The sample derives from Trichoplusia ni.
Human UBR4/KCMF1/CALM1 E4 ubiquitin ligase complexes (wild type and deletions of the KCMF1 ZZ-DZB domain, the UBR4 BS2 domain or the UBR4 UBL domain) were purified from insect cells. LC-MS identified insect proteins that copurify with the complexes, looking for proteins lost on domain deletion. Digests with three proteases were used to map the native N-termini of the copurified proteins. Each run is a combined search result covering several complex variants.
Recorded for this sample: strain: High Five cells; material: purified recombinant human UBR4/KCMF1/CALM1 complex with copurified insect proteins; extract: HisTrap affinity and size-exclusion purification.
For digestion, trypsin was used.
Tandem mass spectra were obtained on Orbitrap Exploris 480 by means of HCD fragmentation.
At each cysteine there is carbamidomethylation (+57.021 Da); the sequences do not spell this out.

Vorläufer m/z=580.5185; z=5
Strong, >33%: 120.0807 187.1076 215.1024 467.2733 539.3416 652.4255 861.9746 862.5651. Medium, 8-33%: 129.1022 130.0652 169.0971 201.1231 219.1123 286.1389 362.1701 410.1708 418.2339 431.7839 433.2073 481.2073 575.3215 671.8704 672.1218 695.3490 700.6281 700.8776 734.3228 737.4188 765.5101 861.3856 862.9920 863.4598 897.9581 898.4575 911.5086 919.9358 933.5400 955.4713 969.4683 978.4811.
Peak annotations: 862.5651 y7, 861.9746 y14²⁺, 120.0807 Imm-F, 652.4255 y5, 539.3416 y4, 187.1076 a2, 215.1024 b2, 431.7839 y7²⁺, 911.5086 y15²⁺, 362.1701 b3, 765.5101 y6, 969.4683 b15²⁺, 129.1022 y1-H2O
Sequence: VDFYRLPWVSETRQCVPLLHRVK
Estimated probability: 90%
Not ruled out: -
Chemical formula: C133H208N38O33S; Theoretical neutral mass: 2897.5487 Da; Bond coverage: 9 of 22; Protein: Midasin (LOC113494871, A0A7E5VLK3); Protein positions: 3563-3585; Species: Trichoplusia ni; Neutral mass: 2897.556 Da